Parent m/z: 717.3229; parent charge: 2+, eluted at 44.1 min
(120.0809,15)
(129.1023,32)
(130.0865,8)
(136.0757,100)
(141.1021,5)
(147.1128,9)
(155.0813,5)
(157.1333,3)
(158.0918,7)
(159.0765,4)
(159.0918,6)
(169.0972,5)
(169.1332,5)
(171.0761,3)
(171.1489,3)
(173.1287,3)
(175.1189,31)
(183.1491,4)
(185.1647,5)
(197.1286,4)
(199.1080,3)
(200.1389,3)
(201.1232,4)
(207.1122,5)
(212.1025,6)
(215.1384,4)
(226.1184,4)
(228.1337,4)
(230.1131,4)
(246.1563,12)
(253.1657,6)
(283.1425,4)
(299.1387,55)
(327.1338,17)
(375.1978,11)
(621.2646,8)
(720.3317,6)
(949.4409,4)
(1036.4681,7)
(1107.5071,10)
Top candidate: YYASTQVMDEAR - 99%
Modified residues: none
Mass error: +1.4 ppm
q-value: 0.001
Protein: Ferritin-like domain-containing protein (BN381_80295, R4Z4Z3)
Protein positions: 163-174
Observed mass: 1432.631 Da
Explained peaks: y1 175.1189, y2 246.1563, y3 375.1978, y5 621.2646, y6 720.3317, y8 949.4409, y9 1036.4681, y10 1107.5071, b2 327.1338, y1-NH3 158.0918, a2 299.1387, internal-AS 159.0765, internal-QV-CO 200.1389, internal-TQ-H2O 212.1025, internal-QV 228.1337, internal-TQ 230.1131, Imm-Y 136.0757

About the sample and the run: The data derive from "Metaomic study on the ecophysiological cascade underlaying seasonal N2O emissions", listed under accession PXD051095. Sample conditions: organism: wastewater treatment plant microbial community; extract: total protein, tryptic peptides. For digestion, trypsin was used. Fragment spectra were generated by HCD and measured on Q Exactive Plus.